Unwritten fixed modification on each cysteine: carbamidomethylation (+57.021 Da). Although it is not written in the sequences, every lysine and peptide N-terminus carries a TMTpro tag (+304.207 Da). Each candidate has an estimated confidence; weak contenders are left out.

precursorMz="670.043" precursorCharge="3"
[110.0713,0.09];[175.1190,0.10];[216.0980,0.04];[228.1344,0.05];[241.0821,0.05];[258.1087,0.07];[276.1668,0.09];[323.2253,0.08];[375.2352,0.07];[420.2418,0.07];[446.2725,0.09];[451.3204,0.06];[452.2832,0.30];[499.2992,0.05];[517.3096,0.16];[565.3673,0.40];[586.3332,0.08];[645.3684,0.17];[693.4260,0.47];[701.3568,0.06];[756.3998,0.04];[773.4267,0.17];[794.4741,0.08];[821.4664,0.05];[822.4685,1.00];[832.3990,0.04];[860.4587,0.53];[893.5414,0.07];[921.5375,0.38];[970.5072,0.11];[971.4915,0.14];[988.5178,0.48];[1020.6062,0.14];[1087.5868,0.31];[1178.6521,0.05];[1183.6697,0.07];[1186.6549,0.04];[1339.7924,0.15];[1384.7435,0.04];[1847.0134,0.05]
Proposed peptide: FIQEVVQSQQAAVTR (confident)
PTMs: only the fixed ones
Molecular formula: C82[13C]7H147N23[15N]2O27
Share of listed intensity explained: 85%
Backbone bonds with an ion: 14 of 14
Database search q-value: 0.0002
Source protein: Rho guanine nucleotide exchange factor 1 (Arhgef1, Q9Z1I6)
Taxon: Rattus norvegicus
Neutral mass: 2007.107 Da
Order taken from the database: none
Matched peaks: 175.1190 is y1; 216.0980 is int. QS; 228.1344 is int. VQ; 258.1087 is int. QE; 276.1668 is y2; 375.2352 is y3; 446.2725 is y4; 452.2832 is b1; 499.2992 is y5-H2O; 517.3096 is y5; 565.3673 is b2; 645.3684 is y6; 693.4260 is b3; 756.3998 is y7-NH3; 773.4267 is y7; 794.4741 is a4; 822.4685 is b4; 860.4587 is y8; 893.5414 is a5; 921.5375 is b5; 970.5072 is y9-H2O; 971.4915 is y9-NH3; 988.5178 is y9; 1020.6062 is b6; 1087.5868 is y10; 1186.6549 is y11

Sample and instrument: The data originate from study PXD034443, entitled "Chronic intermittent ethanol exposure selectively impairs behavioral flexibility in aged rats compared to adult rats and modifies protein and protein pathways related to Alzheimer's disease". Organism(s): Rattus norvegicus. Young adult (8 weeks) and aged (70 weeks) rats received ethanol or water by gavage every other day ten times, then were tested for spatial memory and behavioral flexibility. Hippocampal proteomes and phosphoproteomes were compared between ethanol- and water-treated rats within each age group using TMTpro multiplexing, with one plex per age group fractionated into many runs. The sample: material: hippocampus; time: young adult (8 weeks old at start); tmt mix: ethanol gavage and water gavage rats; fraction: 10. Enzyme: trypsin. The mass spectrometer used for acquisition was Q Exactive HF.